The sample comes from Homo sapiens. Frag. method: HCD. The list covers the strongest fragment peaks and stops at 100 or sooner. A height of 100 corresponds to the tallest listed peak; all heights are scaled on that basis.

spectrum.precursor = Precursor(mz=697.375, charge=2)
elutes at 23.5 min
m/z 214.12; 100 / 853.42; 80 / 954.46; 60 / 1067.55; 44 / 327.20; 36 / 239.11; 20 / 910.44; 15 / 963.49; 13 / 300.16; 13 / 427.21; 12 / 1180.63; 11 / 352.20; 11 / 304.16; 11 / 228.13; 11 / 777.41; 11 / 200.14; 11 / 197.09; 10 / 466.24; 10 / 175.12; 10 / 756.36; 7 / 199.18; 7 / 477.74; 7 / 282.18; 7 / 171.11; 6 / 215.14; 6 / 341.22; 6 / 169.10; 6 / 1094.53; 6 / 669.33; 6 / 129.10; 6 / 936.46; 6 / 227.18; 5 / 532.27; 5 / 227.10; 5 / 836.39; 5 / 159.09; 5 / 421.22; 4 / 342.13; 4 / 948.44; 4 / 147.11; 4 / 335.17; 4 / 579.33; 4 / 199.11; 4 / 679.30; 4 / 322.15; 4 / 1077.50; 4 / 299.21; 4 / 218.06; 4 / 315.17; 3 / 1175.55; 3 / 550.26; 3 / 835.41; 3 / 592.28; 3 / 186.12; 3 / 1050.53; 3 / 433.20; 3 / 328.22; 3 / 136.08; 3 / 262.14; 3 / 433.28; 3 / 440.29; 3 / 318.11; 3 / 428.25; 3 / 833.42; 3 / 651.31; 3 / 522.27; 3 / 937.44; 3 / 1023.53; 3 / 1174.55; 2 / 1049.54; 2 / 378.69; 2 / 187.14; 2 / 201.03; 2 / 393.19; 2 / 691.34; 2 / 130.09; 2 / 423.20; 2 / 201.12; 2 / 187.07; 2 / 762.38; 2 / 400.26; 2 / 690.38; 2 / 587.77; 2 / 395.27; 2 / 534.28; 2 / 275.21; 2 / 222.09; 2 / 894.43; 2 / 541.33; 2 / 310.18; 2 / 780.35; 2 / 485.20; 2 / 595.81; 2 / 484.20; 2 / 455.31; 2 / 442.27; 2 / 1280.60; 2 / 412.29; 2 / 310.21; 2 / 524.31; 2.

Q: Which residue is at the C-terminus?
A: R (arginine).

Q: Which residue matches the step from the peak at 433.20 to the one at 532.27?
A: The spacing of 99.07 matches valine (V), whose residue mass is 99.07.

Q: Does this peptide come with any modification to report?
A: No modifications to list.

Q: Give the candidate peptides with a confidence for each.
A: VNIITPSHVEER (confident)

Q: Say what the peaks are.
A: 175.12 is y1, 304.16 is y2, 433.20 is y3, 532.27 is y4, 669.33 is y5, 756.36 is y6, 378.69 is y6²⁺, 853.42 is y7, 427.21 is y7²⁺, 954.46 is y8, 477.74 is y8²⁺, 1067.55 is y9, 534.28 is y9²⁺, 1180.63 is y10, 214.12 is b2, 327.20 is b3, 440.29 is b4, 541.33 is b5, 835.41 is y7-H2O, 836.39 is y7-NH3, 936.46 is y8-H2O, 937.44 is y8-NH3, 1049.54 is y9-H2O, 197.09 is b2-NH3, 310.18 is b3-NH3, 524.31 is b5-NH3, 186.12 is a2, 299.21 is a3, 412.29 is a4, 171.11 is internal-TP-CO, 187.14 is internal-IT-CO, 199.11 is internal-TP, 199.18 is internal-II-CO, 200.14 is internal-NI-CO, 215.14 is internal-IT, 227.18 is internal-II, 228.13 is internal-NI, 310.21 is internal-IIT-H2O, 322.15 is internal-PSH, 328.22 is internal-IIT, 341.22 is internal-NII, 421.22 is internal-PSHV, 423.20 is internal-TPSH, 442.27 is internal-NIIT, 550.26 is internal-PSHVE, 679.30 is internal-PSHVEE

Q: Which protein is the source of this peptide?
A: Kynureninase (KYNU, Q16719), residues 388 to 399.